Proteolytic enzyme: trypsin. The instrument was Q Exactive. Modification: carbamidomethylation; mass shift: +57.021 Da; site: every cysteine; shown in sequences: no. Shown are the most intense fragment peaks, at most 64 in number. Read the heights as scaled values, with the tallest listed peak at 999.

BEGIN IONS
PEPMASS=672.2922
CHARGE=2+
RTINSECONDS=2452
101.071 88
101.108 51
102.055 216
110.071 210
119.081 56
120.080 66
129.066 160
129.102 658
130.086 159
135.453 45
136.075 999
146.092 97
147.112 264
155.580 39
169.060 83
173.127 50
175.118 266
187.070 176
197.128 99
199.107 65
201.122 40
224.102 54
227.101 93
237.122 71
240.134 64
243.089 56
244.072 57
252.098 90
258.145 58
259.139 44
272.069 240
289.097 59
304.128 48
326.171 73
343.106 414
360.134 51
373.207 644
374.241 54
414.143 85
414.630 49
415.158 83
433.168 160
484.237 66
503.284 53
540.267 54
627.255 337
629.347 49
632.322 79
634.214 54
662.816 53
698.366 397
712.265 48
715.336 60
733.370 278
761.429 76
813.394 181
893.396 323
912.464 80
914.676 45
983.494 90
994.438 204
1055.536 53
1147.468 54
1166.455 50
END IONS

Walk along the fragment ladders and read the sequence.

The neutral mass of the precursor (m/z 672.2922, 2+) is 1342.570 Da.

y-ion ladder, read starting at the C-terminus, from H2O plus a proton (19.018):
y1 147.112: +128.094 = K
y3 374.241: +227.129 = a gap that may be A + R, or L/I + N, or Q + V (this step gives no order)
y4 503.284: +129.043 = E
y5 632.322: +129.038 = E
y6 733.370: +101.048 = T
y7 893.396: +160.026 = C(+57.02)
y8 994.438: +101.042 = T
Mass difference, last y ion to MH+: 349.14 = a gap that may be W + Y (this step gives no order)

The b series goes from the N-terminus, and its starting value is a proton (1.007):
b ion 187.070: +186.063 = a gap that may be W, or A + D, or E + G (this step gives no order)
b ion 712.265: +525.195 = a gap that this step does not resolve

Across the two ladders, b 187.070 to the complement of y 994.438: 163.08 = Y

That gives [186.063]YTCTEE[227.129]K; these steps do not settle the rest.

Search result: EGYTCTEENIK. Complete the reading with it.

EG weighs 186.064, for the gap of 186.063.
NI weighs 227.127, for the gap of 227.129.
Its calculated mass is 1342.571 Da, and the precursor gives 1342.570.

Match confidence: 0.99
Assigned peaks: {"101.108": "imm. K", "102.055": "a(1)", "129.102": "y(1)-H2O", "130.086": "y(1)-NH3", "136.075": "imm. Y", "147.112": "y(1)", "169.060": "b(2)-H2O", "187.070": "b(2)", "374.241": "y(3)", "433.168": "b(4)-H2O", "503.284": "y(4)", "632.322": "y(5)", "712.265": "b(6)", "733.370": "y(6)", "893.396": "y(7)", "994.438": "y(8)"}
Probably co-isolated: QCAAVDPVEPEK (2+), giving b(2) 289.097, b(3) 360.134, y(3) 373.207, y(6) 698.366, y(7) 813.394, y(8) 912.464, y(9) 983.494